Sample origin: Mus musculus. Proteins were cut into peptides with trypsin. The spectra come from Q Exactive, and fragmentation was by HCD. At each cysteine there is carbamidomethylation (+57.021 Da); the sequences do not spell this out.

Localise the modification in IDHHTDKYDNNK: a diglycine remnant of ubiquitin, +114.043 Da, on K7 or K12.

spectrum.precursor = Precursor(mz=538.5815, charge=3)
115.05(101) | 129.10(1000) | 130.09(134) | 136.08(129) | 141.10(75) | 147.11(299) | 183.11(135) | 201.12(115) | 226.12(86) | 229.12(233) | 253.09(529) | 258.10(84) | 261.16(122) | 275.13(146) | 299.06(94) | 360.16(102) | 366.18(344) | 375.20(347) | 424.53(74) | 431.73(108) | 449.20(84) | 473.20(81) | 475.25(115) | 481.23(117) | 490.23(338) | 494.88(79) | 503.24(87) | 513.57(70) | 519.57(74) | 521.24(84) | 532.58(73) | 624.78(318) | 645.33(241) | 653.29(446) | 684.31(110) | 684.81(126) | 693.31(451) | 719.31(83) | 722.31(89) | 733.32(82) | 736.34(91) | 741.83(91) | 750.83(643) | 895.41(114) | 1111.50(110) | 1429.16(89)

IDHHTDK(+114.04)YDNNK, modified at K7. With the modification on K7 there is a fit to y1 at 147.11, y4 at 490.23 and y5 at 653.29; with it on K12 there is not.

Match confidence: 99%
Peak labels: y1-18 at 129.10 | y1-17 at 130.09 | imm Y at 136.08 | y1 at 147.11 | a2 at 201.12 | b2 at 229.12 | int(DH) at 253.09 | y2 at 261.16 | int(HH) at 275.13 | b6^2+ at 360.16 | b3 at 366.18 | y3 at 375.20 | y4-17 at 473.20 | b7^2+ at 481.23 | y4 at 490.23 | b4 at 503.24 | precursor-18^3+ at 532.58 | y9^2+ at 624.78 | y5 at 653.29 | y10-18^2+ at 684.31 | y10-17^2+ at 684.81 | y10^2+ at 693.31 | b6 at 719.31 | y11-18^2+ at 741.83 | y11^2+ at 750.83 | y6 at 895.41 | y8 at 1111.50